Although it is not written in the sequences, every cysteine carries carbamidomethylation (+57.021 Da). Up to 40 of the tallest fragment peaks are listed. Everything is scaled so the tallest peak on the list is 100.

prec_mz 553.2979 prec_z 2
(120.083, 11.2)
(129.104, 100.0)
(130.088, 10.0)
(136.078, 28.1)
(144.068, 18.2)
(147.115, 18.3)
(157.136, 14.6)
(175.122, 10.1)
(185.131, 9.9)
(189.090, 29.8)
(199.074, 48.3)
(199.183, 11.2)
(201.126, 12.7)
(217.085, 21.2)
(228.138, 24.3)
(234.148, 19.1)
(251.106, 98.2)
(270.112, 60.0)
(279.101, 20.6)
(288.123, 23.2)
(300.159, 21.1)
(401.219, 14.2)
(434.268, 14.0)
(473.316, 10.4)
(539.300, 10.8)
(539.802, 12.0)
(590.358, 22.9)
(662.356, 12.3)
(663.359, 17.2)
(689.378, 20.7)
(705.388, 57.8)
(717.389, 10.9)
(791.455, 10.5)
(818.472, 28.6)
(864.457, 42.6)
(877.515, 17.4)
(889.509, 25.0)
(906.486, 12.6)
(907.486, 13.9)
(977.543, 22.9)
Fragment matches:
129.104  y1-H2O+
130.088  y1-NH3+
147.115  y1+
189.090  a2+
199.074  b2-H2O+
217.085  b2+
234.148  y2+
270.112  b3-H2O+
288.123  b3+
300.159  internal AID
434.268  y4+
590.358  y6+
705.388  y7+
818.472  y8+
889.509  y9+
Putative peptide: DTAIDGVSISK
Assignment confidence: firm, 99%
PTMs: none; Formula: C46H80N12O19; Calculated monoisotopic mass: 1104.5663 Da; Error: +13.5 ppm; Bond coverage: 7 of 10; Observed mass: 1104.581 Da
Apparently also in the isolation window: KLFEDVNIK/2 at m/z 553.32, with y4+ 473.316, y6+ 717.389, y7+ 864.457, y8+ 977.543

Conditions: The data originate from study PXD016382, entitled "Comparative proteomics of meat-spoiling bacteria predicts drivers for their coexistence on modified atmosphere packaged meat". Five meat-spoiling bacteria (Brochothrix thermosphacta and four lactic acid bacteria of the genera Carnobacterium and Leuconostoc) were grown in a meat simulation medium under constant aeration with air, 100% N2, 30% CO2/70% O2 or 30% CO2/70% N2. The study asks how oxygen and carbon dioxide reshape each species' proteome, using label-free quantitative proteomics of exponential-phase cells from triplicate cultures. Sample details: material: bacterial cells; medium: meat simulation medium; time: exponential growth phase. Digested with trypsin. Recorded with HCD fragmentation (instrument: Q Exactive HF-X).